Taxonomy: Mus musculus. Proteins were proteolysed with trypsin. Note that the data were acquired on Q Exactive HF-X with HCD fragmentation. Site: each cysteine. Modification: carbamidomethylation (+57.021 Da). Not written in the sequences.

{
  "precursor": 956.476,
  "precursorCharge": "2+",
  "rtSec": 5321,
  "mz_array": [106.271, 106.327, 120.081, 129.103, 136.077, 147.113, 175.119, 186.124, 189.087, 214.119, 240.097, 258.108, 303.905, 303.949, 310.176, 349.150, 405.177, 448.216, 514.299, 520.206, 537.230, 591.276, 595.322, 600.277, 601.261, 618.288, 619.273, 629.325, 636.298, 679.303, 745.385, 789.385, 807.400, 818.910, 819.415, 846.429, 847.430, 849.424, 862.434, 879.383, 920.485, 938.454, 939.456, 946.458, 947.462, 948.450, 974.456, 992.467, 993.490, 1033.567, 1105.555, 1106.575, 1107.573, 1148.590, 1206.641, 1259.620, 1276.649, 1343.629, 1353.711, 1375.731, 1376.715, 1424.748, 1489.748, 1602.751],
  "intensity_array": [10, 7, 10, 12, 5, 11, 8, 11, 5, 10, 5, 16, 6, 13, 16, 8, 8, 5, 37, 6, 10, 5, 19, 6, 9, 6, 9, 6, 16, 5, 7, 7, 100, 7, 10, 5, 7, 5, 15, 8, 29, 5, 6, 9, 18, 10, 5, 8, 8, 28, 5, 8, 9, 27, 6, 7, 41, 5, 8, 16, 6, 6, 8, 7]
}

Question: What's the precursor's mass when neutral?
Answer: 1910.937 Da, found by subtracting 1.00728 from the m/z and multiplying the difference by 2.

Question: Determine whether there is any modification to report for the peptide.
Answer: Negative.

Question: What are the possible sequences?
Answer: STSFNVQDLLPDREYK 99%

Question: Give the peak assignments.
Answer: {"y_1": 147.113, "y_2": 310.176, "y_4": 595.322, "y_6": 807.400, "y_7": 920.485, "y_8": 1033.567, "y_9": 1148.590, "y_10": 1276.649, "y_11": 1375.731, "y_12": 1489.748, "y_12^2": 745.385, "y_13^2": 818.910, "y_14^2": 862.434, "b_2": 189.087, "b_5": 537.230, "b_6": 636.298, "b_8": 879.383, "b_9": 992.467, "b_10": 1105.555, "y_1-H2O": 129.103, "y_6-H2O": 789.385, "y_10-NH3": 1259.620, "b_3-H2O": 258.108, "b_4-H2O": 405.177, "b_5-NH3": 520.206, "b_6-H2O": 618.288, "b_6-NH3": 619.273, "b_9-H2O": 974.456, "prec-H2O^2": 947.462, "internal NV-CO": 186.124, "internal NV": 214.119, "internal SFN": 349.150, "internal SFNV": 448.216, "imm F": 120.081, "imm Y": 136.077, "y_13^2 M+1": 819.415}

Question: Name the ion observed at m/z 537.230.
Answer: m/z 537.230 is labelled b_5, which refers to the first 5 residues (STSFN), charge 1+.

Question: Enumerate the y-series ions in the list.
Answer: y1, y2, y4, y6, y7, y8, y9, y10, y11, y12, y13 and y14.

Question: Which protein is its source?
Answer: Myosin light chain kinase, smooth muscle (Mylk, Q6PDN3), residues 1408 to 1423.